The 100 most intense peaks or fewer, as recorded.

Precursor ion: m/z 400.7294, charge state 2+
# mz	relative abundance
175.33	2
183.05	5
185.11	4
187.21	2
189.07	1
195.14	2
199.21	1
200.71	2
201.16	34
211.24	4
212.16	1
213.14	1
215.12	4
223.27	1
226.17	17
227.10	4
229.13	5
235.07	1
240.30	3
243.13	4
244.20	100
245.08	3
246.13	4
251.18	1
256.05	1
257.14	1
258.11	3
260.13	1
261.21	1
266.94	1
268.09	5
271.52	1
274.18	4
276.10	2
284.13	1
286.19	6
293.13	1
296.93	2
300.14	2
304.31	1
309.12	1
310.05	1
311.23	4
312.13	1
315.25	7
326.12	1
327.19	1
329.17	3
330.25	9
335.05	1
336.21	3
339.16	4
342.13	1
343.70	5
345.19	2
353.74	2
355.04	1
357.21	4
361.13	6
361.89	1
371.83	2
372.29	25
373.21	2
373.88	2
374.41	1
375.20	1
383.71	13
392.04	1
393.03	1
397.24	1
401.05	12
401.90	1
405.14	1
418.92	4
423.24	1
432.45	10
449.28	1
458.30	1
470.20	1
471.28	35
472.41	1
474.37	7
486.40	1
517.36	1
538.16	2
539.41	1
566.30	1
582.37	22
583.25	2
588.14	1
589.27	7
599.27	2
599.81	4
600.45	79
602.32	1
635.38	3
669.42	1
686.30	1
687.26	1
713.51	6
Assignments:
y2 +PK: 244.20
y3 +A: 315.25
y4 +G: 372.29
y5 +V: 471.28
y6 +E: 600.45
y7 +L: 713.51
b2 +SL: 201.16
b3 +E: 330.25
y2-H2O: 226.17
y6-H2O: 582.37
y4 M+1: 373.21
y5 M+1: 472.41
y6-H2O M+1: 583.25
Hits:
  SLEVGAPK, 99%
PTMs: none; Explained intensity: 60%; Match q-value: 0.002; Observed mass: 799.444 Da; Peptide ends: one end was not made by the enzyme; Order not fixed by the main ion series: P7-K8

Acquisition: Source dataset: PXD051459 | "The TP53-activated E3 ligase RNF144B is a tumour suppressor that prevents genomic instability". Sampled organism(s): Mus musculus. Enzyme used for proteolysis: trypsin. Fragmentation was carried out by HCD, with Orbitrap Eclipse as the instrument. Fragment m/z values are accurate only to about 0.5.